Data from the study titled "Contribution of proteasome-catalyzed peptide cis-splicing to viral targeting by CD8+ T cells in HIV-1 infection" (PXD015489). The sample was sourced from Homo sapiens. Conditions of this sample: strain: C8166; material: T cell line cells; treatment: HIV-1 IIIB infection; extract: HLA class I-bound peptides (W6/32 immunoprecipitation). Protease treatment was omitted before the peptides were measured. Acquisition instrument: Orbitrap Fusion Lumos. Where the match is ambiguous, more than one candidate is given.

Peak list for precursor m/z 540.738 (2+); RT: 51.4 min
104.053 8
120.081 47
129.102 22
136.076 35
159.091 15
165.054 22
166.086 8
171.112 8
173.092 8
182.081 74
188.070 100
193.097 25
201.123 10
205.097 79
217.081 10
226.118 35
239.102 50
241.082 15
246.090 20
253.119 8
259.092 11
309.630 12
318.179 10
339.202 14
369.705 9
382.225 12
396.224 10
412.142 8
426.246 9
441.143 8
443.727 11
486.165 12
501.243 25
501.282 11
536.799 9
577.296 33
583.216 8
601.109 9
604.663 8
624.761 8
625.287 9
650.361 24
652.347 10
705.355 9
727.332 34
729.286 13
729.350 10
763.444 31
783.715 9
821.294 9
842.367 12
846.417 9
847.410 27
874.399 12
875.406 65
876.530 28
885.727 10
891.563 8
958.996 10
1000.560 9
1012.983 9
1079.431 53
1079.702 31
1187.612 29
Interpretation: EEMNPQLGY
ID confidence: confident
Modified residues: none | Formula: C46H69N11O17S | Explained intensity: 23% | Bond coverage: 5 of 8 | Species: Homo sapiens | Observed mass: 1079.461 Da
Assignments: 182.081 y1 | 239.102 y2 | 577.296 y5 | 259.092 b2 | 729.286 b6 | 842.367 b7 | 241.082 b2-H2O | 486.165 b4-H2O | 583.216 b5-H2O | 339.202 internal PQL | 396.224 internal PQLG | 104.053 imm M | 136.076 imm Y